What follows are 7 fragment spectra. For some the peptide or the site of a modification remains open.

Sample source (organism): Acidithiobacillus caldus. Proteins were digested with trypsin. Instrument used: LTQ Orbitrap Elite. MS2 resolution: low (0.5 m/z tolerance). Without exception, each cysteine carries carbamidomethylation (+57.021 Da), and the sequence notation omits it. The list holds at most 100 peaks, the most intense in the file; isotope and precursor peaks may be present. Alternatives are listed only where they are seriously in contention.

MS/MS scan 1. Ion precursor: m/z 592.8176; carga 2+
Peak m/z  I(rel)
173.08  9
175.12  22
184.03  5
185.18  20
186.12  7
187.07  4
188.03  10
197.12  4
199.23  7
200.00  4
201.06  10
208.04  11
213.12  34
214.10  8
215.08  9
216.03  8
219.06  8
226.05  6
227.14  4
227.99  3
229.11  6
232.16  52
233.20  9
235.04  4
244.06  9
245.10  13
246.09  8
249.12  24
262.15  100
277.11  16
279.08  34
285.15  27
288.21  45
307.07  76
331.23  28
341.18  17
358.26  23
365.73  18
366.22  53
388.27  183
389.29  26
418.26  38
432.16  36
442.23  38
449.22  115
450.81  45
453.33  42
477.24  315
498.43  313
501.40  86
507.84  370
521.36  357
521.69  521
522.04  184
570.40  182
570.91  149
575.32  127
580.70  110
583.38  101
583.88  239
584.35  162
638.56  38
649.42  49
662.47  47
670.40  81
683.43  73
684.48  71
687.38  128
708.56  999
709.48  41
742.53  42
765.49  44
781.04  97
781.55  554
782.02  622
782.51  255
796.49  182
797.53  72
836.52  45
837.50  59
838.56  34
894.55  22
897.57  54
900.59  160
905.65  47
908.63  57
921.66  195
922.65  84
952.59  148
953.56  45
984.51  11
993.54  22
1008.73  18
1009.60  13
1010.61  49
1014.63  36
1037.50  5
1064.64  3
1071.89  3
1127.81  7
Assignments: 175.12 y(1), 232.16 y(2), 331.23 y(3), 388.27 y(4), 501.40 y(5), 742.53 y(7), 905.65 y(8), 453.33 y(8)^2, 279.08 b(2), 442.23 b(3), 570.40 b(4), 683.43 b(5), 796.49 b(6), 952.59 b(8), 836.52 b(7)-NH3, 583.38 prec-H2O^2, 389.29 y(4)+i, 797.53 b(6)+i, 953.56 b(8)+i
Match: DYYQILGVGR with an M+1 precursor
Match confidence: 65%

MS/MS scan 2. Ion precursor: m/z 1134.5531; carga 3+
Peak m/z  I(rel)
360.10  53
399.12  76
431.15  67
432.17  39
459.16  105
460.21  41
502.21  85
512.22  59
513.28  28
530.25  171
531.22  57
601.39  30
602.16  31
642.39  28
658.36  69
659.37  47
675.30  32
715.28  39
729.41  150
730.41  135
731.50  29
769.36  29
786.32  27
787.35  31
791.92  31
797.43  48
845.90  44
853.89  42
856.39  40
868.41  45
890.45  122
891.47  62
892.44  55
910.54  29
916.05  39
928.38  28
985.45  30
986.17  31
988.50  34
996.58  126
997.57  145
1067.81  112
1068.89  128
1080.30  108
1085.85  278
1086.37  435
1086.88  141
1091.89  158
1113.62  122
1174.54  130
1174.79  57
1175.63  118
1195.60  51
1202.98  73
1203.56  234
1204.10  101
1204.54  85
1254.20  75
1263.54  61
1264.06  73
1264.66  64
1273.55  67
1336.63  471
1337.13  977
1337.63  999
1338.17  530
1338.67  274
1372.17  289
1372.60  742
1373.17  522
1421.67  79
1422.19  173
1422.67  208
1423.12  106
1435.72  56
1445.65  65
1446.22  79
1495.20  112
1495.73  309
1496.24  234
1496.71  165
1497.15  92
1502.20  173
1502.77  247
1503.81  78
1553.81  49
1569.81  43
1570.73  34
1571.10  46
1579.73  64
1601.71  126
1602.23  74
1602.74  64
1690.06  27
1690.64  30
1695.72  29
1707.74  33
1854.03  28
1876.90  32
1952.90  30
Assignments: 399.12 y(3), 512.22 y(4), 675.30 y(5), 890.45 y(7), 1174.54 y(9), 910.54 y(14)^2, 1203.56 y(19)^2, 1337.13 y(22)^2, 1372.60 y(23)^2, 1422.67 y(24)^2, 1495.73 y(25)^2, 997.57 y(25)^3, 1601.71 y(27)^2, 1091.89 y(28)^3, 658.36 b(6), 729.41 b(7), 996.58 b(10), 791.92 b(15)^2, 1695.72 b(16), 1952.90 b(18), 1445.65 b(25)^2, 1502.20 b(26)^2, 786.32 y(6)-NH3, 1435.72 b(14)-H2O, 1085.85 b(28)^3 or y(28)-H2O^3, 891.47 y(7)+i
Match: KAPDFVAPAVMPNN(deam)EIQEQFHFSQYIHDK
Match confidence: 55%
Other possibilities: KAPDFVAPAVMPN(deam)NEIQEQFHFSQYIHDK (confidence 20%); KAPDFVAPAVMPNNEIQEQ(deam)FHFSQYIHDK (confidence 5%); KAPDFVAPAVMPNNEIQEQFHFSQ(deam)YIHDK (confidence 5%)

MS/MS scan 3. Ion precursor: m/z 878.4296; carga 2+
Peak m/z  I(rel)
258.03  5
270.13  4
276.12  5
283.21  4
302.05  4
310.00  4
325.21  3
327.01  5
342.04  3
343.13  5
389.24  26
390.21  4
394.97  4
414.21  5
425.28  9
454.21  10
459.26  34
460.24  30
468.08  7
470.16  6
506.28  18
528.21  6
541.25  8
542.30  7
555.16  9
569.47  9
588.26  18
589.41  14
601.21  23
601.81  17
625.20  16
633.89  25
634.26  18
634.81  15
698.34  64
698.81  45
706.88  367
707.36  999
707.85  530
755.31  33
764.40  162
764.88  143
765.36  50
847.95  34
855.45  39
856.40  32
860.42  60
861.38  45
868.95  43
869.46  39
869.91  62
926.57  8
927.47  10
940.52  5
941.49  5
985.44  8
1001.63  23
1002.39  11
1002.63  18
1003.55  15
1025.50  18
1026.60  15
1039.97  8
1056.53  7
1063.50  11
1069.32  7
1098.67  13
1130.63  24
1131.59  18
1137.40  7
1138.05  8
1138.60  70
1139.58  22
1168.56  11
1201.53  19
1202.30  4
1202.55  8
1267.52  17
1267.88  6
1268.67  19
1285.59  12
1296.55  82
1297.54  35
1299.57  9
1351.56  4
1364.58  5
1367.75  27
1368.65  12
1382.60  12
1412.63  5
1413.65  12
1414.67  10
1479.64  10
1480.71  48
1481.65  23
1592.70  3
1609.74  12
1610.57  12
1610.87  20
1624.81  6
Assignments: 389.24 y(3), 460.24 y(4), 1001.63 y(8), 1130.63 y(9), 601.21 y(10)^2, 707.36 y(12)^2, 764.40 y(13)^2, 755.31 b(7), 1296.55 b(11), 1367.75 b(12), 1480.71 b(13), 855.45 y(7)-NH3, 698.34 y(12)-H2O^2, 869.46 prec-H2O^2, 390.21 y(3)+i, 1131.59 y(9)+i, 1297.54 b(11)+i, 1368.65 b(12)+i, 1481.65 b(13)+i
Match: INDPN(deam)AEEQRQALEK
Match confidence: 45%
Other possibilities: INDPNAEEQ(deam)RQALEK (confidence 20%); IN(deam)DPNAEEQRQALEK (confidence 15%)

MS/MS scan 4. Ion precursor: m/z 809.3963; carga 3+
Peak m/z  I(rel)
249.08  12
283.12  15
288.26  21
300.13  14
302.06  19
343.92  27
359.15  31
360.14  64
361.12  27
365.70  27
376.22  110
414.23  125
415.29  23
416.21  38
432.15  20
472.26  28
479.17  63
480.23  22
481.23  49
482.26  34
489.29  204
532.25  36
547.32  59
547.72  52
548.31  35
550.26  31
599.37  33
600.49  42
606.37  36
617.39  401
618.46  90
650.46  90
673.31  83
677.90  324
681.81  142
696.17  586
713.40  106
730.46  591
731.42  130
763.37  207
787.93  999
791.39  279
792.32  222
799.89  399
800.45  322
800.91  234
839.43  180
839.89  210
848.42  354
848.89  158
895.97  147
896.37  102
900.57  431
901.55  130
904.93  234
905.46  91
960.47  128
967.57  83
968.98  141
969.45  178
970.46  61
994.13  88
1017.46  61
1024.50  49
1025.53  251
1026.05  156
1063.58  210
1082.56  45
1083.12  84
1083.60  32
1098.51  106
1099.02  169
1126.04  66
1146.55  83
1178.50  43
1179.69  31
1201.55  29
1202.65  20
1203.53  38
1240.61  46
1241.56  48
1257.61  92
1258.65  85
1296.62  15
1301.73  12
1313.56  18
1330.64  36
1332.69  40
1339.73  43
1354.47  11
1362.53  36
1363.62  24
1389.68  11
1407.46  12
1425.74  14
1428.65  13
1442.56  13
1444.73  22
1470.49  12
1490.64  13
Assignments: 414.23 y(6)^2, 1313.56 y(10), 1428.65 y(11), 763.37 y(12)^2, 905.46 y(14)^2, 376.22 b(3), 489.29 b(4), 617.39 b(5), 800.45 b(13)^2, 650.46 b(15)^3, 1025.53 b(16)^2, 360.14 y(3)-NH3, 896.37 y(14)-H2O^2, 960.47 y(15)-H2O^2, 599.37 b(5)-H2O, 791.39 b(13)-H2O^2, 969.45 y(15)^2 or y(7)-H2O, 618.46 b(5)+i
Match: YVLLKHFD(-h2o)DRGLCWYTDSR
Match confidence: 65%
Other possibilities: YVLLKHFDD(-h2o)RGLCWYTDSR (confidence 25%)

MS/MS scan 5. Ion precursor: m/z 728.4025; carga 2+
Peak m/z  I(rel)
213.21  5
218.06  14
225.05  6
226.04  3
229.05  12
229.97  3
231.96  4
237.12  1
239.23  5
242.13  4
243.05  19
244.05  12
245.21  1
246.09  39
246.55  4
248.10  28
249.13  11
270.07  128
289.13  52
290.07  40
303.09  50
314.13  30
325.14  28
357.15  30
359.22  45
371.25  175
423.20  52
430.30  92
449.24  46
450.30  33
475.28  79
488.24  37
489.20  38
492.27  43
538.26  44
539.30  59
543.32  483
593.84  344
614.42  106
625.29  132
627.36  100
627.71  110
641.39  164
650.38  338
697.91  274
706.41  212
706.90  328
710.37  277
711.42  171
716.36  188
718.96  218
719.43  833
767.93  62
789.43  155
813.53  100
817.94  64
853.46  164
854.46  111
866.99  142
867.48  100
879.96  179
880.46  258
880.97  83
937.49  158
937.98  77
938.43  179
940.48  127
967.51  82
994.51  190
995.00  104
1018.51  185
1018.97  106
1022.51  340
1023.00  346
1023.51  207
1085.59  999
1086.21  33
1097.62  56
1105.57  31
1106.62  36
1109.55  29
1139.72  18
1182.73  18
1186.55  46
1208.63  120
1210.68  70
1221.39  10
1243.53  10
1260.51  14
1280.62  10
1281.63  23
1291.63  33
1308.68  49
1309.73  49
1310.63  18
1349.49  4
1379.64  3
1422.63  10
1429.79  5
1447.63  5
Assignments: 248.10 y(2), 475.28 y(4), 789.43 y(6), 1085.59 y(9), 543.32 y(9)^2, 1186.55 y(10), 593.84 y(10)^2, 650.38 y(11)^2, 270.07 b(2), 371.25 b(3), 539.30 b(5), 853.46 b(7), 1109.55 b(9), 1208.63 b(10), 641.39 y(11)-H2O^2, 1291.63 b(11)-H2O, 719.43 prec-H2O^2, 854.46 b(7)+i
Match: (carb)-LLTPAQWQQVTK
Match confidence: 90%

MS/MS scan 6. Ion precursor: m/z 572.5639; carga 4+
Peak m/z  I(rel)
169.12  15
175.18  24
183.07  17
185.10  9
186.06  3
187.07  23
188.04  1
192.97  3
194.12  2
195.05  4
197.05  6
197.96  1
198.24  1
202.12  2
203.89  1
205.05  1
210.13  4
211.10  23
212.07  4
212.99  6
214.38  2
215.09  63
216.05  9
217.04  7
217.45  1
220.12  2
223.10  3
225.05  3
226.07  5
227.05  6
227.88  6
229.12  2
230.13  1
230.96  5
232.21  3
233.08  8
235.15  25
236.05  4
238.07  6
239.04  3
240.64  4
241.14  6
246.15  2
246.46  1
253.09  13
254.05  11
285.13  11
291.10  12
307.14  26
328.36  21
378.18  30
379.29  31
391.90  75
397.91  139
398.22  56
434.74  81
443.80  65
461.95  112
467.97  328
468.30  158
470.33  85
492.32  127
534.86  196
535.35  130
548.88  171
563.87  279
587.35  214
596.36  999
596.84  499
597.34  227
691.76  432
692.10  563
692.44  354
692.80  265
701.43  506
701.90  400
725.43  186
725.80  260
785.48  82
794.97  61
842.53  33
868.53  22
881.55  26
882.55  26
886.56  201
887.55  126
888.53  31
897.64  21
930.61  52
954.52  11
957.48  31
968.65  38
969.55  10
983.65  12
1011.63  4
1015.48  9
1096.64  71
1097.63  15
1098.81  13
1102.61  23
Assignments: 235.15 y(4)^2, 842.53 y(7), 957.48 y(8), 596.36 y(10)^2, 397.91 y(10)^3, 701.43 y(12)^2, 467.97 y(12)^3, 534.86 y(14)^3, 692.10 y(18)^3, 725.80 y(19)^3, 215.09 b(2), 886.56 b(8), 443.80 b(8)^2, 492.32 b(9)^2, 1096.64 b(10), 548.88 b(10)^2, 868.53 b(8)-H2O, 785.48 y(6) or b(7), 887.55 b(8)+i, 1097.63 b(10)+i
Match: ITSIRDVTPIPHN(deam)GCRPPKK
Match confidence: 65%
Other possibilities: ITSIRDVTPIPHNGCR(cit)PPKK (confidence 5%)

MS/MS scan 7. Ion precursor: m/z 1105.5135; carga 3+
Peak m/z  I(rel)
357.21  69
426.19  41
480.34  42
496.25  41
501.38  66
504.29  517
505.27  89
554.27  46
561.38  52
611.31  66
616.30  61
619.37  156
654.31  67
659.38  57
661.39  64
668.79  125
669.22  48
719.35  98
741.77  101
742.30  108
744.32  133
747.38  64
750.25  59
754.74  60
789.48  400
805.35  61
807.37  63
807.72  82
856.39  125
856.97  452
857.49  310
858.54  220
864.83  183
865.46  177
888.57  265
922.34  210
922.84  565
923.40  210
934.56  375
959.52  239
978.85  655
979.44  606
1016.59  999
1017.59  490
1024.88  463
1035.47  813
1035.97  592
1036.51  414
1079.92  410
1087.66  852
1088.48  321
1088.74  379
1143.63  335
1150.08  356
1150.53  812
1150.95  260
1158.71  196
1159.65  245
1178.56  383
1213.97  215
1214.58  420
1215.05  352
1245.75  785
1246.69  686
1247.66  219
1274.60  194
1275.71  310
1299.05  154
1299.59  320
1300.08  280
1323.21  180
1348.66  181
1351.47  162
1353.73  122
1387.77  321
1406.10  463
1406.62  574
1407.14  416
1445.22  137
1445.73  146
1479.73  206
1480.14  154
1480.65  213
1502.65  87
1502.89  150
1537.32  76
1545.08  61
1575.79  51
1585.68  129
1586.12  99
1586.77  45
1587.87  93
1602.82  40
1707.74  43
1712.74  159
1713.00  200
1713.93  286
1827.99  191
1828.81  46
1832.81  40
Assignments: 357.21 y(3), 504.29 y(4), 619.37 y(5), 789.48 y(7), 888.57 y(8), 959.52 y(9), 480.34 y(9)^2, 1016.59 y(10), 1087.66 y(11), 1158.71 y(12), 1245.75 y(13), 742.30 b(14)^2, 807.37 b(15)^2, 864.83 b(16)^2, 922.84 b(17)^2, 978.85 b(18)^2, 1035.47 b(19)^2, 1150.08 b(22)^2, 1178.56 b(23)^2, 1213.97 b(24)^2, 1299.05 b(26)^2, 1348.66 b(27)^2, 1406.10 b(28)^2, 1479.73 b(29)^2, 1575.79 b(31)-H2O^2, 1585.68 a(15), 505.27 y(4)+i, 1017.59 y(10)+i, 1088.48 y(11)+i, 1246.69 y(13)+i
Match: DQGPGSESSYAPHFMDDLLSAAGAVAVDFPLK with a sodium ion in place of a proton (+21.982 Da) (unlocalised)
Match confidence: 90%